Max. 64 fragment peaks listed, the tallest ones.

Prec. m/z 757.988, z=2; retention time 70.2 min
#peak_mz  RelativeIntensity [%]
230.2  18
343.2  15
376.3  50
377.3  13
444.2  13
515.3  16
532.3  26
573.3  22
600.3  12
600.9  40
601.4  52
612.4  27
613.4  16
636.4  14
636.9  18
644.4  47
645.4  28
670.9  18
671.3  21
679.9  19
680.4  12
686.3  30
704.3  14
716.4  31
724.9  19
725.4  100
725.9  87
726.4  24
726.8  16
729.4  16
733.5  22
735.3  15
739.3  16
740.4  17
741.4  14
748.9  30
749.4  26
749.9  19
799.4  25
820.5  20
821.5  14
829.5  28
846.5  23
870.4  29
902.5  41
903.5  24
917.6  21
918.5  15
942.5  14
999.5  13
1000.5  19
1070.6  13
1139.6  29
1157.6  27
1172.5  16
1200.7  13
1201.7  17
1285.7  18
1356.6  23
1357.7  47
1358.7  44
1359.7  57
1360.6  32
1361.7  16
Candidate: [TMT6plex]-LLDLDALRK[TMT6plex] (confidence 0.85)
Mods: a TMT 6/10/11-plex tag on the N-terminus and a TMT 6/10/11-plex tag on K9; Calculated monoisotopic mass: 1513.9598 Da; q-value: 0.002; Protein match: CAP-Gly domain-containing linker protein 1 (CLIP1, P30622); Residues: 773-781; Organism: Homo sapiens; Measured neutral mass: 1513.961 Da
Labelled peaks:
- y1, 376.3
- y4, 716.4
- parent-H2O²⁺, 748.9
- b8, 1139.6
- b6, 870.4
- y2, 532.3
- b5, 799.4
- y2-NH3, 515.3
- y8, 1172.5
- b1, 343.2
- y1 M+1, 377.3

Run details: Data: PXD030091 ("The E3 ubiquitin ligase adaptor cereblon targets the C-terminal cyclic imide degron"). The study's record names Homo sapiens and Bos taurus. Sample conditions: strain: HEK293T; material: cells. Digestion enzyme: trypsin. Acquired on Orbitrap Fusion Lumos with CID. Fragment tolerance: 0.5 m/z.